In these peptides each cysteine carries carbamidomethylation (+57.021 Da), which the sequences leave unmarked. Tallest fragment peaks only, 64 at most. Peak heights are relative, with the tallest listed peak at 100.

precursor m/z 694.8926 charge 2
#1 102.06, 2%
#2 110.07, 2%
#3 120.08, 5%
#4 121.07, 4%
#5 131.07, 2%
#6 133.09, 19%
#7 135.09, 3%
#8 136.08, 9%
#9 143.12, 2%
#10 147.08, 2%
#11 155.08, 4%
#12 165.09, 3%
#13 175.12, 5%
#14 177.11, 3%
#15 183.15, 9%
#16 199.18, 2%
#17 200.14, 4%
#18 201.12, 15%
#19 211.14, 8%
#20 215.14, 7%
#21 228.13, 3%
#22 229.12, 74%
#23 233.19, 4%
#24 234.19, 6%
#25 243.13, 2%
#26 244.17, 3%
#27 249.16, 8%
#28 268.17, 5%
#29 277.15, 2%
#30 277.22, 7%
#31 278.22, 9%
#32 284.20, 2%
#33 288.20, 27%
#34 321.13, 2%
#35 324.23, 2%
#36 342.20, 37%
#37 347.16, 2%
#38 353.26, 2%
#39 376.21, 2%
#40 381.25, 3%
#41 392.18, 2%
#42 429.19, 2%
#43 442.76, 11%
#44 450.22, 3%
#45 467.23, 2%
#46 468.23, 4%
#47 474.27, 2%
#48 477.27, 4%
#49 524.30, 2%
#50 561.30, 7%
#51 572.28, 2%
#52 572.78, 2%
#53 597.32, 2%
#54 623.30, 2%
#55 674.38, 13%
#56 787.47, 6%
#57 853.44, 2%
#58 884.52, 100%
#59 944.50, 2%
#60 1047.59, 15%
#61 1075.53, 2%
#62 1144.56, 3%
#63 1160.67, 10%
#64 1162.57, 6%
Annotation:
884.52 → y8
229.12 → b2
342.20 → b3
288.20 → y2
201.12 → a2
1047.59 → y9
674.38 → y6
442.76 → y8^2
1160.67 → y10
136.08 → imm(Y)
183.15 → int(PI-CO)
249.16 → int(LY-CO)
211.14 → int(PI)
561.30 → y5
215.14 → int(EL-CO)
787.47 → y7
175.12 → y1
243.13 → int(EL)
597.32 → int(PIISAD)
277.15 → int(LY)
474.27 → y4
324.23 → int(PII)
102.06 → imm(E)
524.30 → y9^2
Match: VELYPIISADLR, 99%
Modifications: none; Molecular formula: C64H105N15O19; Calculated mass: 1387.7711 Da; Matched intensity: 73%; Cleavages seen: 9 of 11; Protein match: LD24714p (Prp40, Q9VQK5); Position in protein: 470-481; Neutral mass: 1387.771 Da

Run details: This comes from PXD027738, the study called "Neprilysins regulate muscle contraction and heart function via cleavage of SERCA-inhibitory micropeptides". This one is from Drosophila melanogaster. Sample details: material: third instar larvae; genotype: mef2-Gal4 > UAS-Nep4A::roGFP (muscle overexpression of GFP-tagged Nep4); treatment: bait: Nep4A::roGFP; extract: anti-GFP pull-down, on-bead tryptic digest. Protease for the digest: trypsin. The mass spectrometer used for acquisition was Q Exactive.